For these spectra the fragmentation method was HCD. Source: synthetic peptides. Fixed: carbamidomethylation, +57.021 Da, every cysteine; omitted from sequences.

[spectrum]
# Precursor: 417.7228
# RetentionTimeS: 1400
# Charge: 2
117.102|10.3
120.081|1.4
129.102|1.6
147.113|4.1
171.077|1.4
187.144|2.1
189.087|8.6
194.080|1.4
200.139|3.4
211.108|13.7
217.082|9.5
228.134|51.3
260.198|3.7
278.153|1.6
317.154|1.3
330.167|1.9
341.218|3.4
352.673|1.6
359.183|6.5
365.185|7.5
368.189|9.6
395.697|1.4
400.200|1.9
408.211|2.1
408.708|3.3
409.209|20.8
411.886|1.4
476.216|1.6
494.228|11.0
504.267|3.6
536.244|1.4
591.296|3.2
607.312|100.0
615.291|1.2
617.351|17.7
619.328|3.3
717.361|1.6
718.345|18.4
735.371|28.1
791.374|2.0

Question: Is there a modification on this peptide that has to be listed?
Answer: Nope.

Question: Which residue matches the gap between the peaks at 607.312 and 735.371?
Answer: A gap of 128.059 fits glutamine (Q), residue mass 128.059.

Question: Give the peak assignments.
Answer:
147.113  y1+ +K
278.153  y2+ +M
365.185  y3+ +S
494.228  y4+ +E
607.312  y5+ +L
735.371  y6+ +Q
368.189  y6++
228.134  b2+ +VQ
341.218  b3+ +L
129.102  y1-H2O+
476.216  y4-H2O+
717.361  y6-H2O+
718.345  y6-NH3+
359.183  y6-H2O++
211.108  b2-NH3+
200.139  a2+
409.209  p-NH3++
189.087  internal ES-CO
217.082  internal ES
330.167  internal LES

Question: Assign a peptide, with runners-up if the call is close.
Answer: VQLESMK (0.99)

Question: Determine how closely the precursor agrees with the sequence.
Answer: Calculation gives m/z 417.7231, hence an error of -0.8 ppm.